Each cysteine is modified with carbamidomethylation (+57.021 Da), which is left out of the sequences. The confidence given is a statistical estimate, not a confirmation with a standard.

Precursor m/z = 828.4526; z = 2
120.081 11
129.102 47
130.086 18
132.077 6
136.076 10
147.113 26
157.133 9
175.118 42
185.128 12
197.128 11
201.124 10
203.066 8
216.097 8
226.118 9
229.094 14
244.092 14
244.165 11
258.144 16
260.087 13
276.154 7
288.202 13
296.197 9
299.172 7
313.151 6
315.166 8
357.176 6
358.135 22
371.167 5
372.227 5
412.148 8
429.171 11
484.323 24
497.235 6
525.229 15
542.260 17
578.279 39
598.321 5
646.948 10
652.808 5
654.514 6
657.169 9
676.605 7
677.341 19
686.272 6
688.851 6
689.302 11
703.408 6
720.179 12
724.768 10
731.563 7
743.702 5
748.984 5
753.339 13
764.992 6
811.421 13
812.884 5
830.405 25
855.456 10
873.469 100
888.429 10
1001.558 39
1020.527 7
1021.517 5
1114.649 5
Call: IANNEIKPVVSSQEK
Certainty: 0.99
Modifications: none | Formula: C71H122N20O25 | Error: +1.0 ppm | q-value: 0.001 | Measured neutral mass: 1654.891 Da | Peptide ends: one end was not made by the enzyme | Order taken from the database: I1-A2, N4-E5, P8-V9, S11-Q13
Assignments: 129.10 -> y1-H2O | 130.09 -> y1-NH3 | 147.11 -> y1 | 157.13 -> a2 | 185.13 -> b2 | 258.14 -> y2-H2O | 276.15 -> y2 | 296.20 -> PVV internal | 299.17 -> b3 | 357.18 -> NEI internal | 358.14 -> NNE internal | 429.17 -> ANNE internal | 525.23 -> b5-NH3 | 542.26 -> b5 | 578.28 -> y5 | 598.32 -> PVVSSQ internal | 677.34 -> y6 | 855.46 -> y8-H2O | 873.47 -> y8 | 1001.56 -> y9 | 1114.65 -> y10

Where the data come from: The sample is from Schistosoma mansoni. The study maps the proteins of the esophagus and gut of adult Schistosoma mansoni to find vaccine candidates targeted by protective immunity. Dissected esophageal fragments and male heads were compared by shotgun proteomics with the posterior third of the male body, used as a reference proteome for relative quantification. Sample conditions: material: male head; time: adult, 45 days after mouse infection; sex: male. Protein digestion was performed with trypsin.